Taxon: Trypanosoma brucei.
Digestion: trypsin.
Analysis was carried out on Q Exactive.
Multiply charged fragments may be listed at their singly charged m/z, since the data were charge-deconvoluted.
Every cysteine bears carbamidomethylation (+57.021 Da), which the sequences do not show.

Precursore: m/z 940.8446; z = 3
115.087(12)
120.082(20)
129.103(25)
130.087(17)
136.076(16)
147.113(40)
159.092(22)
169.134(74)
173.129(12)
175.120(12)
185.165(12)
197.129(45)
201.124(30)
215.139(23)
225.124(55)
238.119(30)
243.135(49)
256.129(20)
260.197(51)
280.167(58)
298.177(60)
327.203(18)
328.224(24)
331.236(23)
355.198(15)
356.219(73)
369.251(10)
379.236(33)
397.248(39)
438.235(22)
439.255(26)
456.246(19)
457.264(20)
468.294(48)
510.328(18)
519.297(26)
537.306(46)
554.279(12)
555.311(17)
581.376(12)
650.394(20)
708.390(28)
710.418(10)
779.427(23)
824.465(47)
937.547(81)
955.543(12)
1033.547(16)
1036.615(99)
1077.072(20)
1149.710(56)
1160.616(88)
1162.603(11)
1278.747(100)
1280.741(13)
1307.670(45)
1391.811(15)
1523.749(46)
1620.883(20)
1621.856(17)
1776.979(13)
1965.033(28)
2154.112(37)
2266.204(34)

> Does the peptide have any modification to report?
No, none to report.

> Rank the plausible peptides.
GTPVTVISTGMGVDNIEIVLNEIHALK
Assignment confidence: almost certain

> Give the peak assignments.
{"147.113": "y1", "260.197": "y2", "331.236": "y3", "468.294": "y4", "581.376": "y5", "710.418": "y6", "824.465": "y7", "937.547": "y8", "1036.615": "y9", "1149.710": "y10", "1278.747": "y11", "1391.811": "y12", "1620.883": "y14", "1776.979": "y16", "1965.033": "y18", "1033.547": "y19(2+)", "1077.072": "y20(2+)", "2266.204": "y21", "256.129": "b3", "355.198": "b4", "456.246": "b5", "555.311": "b6", "129.103": "y1-H2O", "130.087": "y1-NH3", "238.119": "b3-H2O", "438.235": "b5-H2O", "537.306": "b6-H2O", "650.394": "b7-H2O", "327.203": "a4", "169.134": "internal-PV-CO", "173.129": "internal-VT-CO", "197.129": "internal-PV", "201.124": "internal-VT", "215.139": "internal-IE-CO", "225.124": "internal-IE-H2O", "243.135": "internal-IE", "280.167": "internal-TPV-H2O", "298.177": "internal-TPV", "356.219": "internal-IEI", "397.248": "internal-PVTV", "510.328": "internal-PVTVI"}

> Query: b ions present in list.
b3, b4, b5 and b6.